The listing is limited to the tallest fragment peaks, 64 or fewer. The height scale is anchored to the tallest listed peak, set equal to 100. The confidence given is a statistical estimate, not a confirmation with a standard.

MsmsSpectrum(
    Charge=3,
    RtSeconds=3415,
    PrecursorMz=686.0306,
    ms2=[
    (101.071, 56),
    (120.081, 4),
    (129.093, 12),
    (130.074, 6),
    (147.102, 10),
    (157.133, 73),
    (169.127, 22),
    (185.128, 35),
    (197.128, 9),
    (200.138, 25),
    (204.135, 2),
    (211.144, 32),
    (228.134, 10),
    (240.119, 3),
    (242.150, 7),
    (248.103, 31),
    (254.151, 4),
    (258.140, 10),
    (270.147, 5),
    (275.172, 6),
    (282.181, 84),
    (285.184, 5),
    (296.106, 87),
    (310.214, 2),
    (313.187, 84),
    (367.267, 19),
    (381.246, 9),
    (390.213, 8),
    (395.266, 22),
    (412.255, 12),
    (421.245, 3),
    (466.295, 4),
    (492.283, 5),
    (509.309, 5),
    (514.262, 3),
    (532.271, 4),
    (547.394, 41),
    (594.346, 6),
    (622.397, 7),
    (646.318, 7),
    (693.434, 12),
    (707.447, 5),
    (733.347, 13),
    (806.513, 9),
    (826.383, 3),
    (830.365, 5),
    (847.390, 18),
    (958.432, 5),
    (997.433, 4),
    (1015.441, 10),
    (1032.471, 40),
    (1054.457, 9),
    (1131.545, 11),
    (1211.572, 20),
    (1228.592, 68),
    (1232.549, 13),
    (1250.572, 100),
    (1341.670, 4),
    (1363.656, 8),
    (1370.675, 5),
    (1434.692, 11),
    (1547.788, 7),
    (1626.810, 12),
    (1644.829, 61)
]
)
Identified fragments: none made
Peptide: no confident match
Precursor neutral mass: 2055.070 Da

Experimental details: The material is from Acipenser baerii. The protease here was trypsin. The peptides were measured on Orbitrap Exploris 480.